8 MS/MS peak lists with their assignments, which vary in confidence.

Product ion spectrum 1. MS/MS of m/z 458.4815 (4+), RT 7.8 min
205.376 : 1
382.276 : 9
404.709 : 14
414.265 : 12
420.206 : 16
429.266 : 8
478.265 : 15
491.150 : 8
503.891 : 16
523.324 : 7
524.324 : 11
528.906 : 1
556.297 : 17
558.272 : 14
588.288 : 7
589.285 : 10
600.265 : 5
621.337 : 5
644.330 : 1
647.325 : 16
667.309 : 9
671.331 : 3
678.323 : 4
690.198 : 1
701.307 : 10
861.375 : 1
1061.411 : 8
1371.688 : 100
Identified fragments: -
ID: not identified

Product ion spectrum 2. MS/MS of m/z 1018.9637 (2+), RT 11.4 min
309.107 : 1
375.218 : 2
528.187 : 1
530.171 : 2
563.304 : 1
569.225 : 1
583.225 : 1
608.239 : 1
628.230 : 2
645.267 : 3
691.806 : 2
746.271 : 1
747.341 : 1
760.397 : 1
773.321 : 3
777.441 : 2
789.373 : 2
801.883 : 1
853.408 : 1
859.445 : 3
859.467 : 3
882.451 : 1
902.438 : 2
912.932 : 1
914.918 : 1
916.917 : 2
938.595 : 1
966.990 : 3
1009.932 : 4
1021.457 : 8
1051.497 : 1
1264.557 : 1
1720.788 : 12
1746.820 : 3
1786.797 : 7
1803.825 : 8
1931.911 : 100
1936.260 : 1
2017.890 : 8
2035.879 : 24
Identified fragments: 375.218 = y3 +DLK, 563.304 = y5 +TS, 1264.557 = y11, 645.267 = b5, 773.321 = b6 +Q, 789.373 = y7-NH3, 528.187 = b4-H2O, 628.230 = b5-NH3, 1009.932 = p-H2O 2+
ID: C[+57.0215]EQQVQSQDQENTSDLK
Estimated confidence: 0.75

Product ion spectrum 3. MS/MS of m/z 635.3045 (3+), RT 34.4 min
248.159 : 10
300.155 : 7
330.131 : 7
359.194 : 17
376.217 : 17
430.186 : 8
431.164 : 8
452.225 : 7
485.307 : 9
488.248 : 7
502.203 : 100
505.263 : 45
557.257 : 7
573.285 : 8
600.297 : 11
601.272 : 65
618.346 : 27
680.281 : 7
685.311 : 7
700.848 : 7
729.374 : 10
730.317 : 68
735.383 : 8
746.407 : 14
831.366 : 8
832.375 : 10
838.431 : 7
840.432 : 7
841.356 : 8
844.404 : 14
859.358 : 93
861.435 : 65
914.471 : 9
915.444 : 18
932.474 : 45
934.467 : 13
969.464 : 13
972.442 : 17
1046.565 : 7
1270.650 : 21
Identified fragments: 859.358 = y7, 430.186 = y7 2+, 972.442 = y8 +L, 932.474 = b10, 452.225 = b5-NH3, 915.444 = b10-NH3
ID: ARGPSSTAGFLLC[+57.0215]GC[+57.0215]GHR
Estimated confidence: 0.60

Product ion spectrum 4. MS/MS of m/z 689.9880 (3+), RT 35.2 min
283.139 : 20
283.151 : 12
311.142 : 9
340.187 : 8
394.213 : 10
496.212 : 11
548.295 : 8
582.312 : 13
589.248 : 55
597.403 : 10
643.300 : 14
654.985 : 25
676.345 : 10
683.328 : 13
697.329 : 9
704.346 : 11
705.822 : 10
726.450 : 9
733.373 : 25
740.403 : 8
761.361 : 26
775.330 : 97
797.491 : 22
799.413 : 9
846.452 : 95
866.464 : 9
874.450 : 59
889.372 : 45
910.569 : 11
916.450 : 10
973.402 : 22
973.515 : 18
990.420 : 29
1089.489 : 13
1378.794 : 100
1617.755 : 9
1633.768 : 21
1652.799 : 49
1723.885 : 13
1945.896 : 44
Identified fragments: -
ID: unassigned

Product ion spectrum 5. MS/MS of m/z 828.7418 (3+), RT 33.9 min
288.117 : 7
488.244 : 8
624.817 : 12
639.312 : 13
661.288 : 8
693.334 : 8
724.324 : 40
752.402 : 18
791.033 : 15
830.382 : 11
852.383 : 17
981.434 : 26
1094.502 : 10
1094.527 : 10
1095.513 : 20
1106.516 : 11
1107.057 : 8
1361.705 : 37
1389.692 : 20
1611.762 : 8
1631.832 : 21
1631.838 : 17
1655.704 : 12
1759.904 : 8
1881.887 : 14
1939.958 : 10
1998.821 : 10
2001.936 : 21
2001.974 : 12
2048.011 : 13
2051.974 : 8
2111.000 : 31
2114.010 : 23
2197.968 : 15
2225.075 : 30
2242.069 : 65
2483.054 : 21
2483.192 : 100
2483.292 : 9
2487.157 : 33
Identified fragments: -
ID: no confident match

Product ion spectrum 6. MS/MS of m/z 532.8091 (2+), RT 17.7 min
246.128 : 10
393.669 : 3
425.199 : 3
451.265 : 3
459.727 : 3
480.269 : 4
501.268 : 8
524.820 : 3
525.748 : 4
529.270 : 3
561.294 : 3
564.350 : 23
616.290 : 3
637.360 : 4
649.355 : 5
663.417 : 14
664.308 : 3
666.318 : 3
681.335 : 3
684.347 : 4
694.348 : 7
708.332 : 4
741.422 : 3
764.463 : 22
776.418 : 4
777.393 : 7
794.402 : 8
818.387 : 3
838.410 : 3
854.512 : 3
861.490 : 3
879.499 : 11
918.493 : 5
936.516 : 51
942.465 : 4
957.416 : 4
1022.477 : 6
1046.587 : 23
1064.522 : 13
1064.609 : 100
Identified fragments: 564.350 = y4, 663.417 = y5 +V, 764.463 = y6 +T, 879.499 = y7 +D, 936.516 = y8 +G, 501.268 = b5, 861.490 = y7-H2O, 918.493 = y8-H2O, 1064.609 = p
ID: KGDTVYILR
Estimated confidence: 0.95

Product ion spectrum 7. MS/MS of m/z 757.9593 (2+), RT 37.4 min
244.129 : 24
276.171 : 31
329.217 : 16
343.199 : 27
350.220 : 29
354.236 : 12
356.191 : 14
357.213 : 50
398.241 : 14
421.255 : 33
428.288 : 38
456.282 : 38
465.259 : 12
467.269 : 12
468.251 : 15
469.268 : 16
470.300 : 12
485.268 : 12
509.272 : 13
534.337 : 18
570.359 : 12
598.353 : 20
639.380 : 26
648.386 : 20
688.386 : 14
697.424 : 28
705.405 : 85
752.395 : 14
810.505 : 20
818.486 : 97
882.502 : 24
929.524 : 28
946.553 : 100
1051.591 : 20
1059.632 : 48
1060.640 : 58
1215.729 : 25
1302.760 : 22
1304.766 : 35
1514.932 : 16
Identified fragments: 818.486 = y7, 946.553 = y8 +Q, 1302.760 = y12, 470.300 = b5, 697.424 = b7 +VQ, 276.171 = y2-H2O, 929.524 = y8-NH3, 244.129 = internal-GSV, 357.213 = internal-IGSV
ID: VLIGSVQPGTLRFK
Estimated confidence: 0.80

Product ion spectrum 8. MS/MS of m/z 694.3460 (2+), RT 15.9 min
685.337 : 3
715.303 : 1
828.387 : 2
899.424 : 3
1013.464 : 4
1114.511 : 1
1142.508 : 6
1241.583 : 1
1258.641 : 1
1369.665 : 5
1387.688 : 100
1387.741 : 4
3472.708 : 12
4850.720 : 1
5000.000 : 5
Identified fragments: -
ID: no reliable match

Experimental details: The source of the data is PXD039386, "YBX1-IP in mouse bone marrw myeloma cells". The sample comes from Mus musculus. Recorded for this sample: material: bone marrow myeloma cells; treatment: immunoprecipitation with anti-YBX1 antibody; extract: YBX1 immunoprecipitate, in-gel trypsin digest. Proteolysis was carried out with trypsin. These are CID spectra acquired on Q Exactive HF.